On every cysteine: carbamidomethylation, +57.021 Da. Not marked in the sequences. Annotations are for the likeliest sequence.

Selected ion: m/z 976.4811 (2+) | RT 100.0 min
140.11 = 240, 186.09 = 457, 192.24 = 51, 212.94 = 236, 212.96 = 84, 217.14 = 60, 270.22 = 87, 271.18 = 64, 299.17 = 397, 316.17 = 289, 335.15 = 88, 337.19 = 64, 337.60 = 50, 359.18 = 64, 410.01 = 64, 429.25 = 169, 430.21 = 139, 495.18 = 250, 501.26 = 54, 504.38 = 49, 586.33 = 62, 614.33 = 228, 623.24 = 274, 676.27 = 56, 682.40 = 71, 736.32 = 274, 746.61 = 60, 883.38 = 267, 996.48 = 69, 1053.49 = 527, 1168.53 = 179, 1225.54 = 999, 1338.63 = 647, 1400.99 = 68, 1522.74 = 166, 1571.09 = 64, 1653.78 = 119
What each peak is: y2 at 335.15, y3 at 495.18, y4 at 623.24, y5 at 736.32, y7 at 996.48, y8 at 1053.49, y9 at 1168.53, y10 at 1225.54, y11 at 1338.63, y12 at 1522.74, y13 at 1653.78, b2 at 186.09, b3 at 299.17, b4 at 430.21, b5 at 614.33, a3 at 271.18, internal-MK[+56.0262] at 316.17, internal-NIM at 359.18, internal-IMK[+56.0262] at 429.25
Proposed peptide: ANIMK[+56.0262]LGDGLFLQCCR
Assignment confidence: 90%
Mods: propionylation on K5 | Error: -0.1 ppm | Source protein: Isocitrate dehydrogenase [NAD] subunit gamma 1, mitochondrial (Idh3g, P70404) | Position in protein: 222-237 | Protein's organism: Mus musculus | Order not shown by the fragments: A1-N2, L10-F11, C15-R16

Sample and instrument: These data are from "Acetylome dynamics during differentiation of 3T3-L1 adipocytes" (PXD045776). The sample was prepared from Mus musculus. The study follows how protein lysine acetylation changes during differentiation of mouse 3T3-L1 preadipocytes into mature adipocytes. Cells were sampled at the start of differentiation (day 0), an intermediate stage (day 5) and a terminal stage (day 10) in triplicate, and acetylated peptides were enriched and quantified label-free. Recorded for this sample: strain: 3T3-L1; material: differentiating adipocyte cells; extract: acetyl-lysine peptide immunoaffinity enrichment. The proteins had been digested by trypsin. Spectrometer: Q Exactive HF.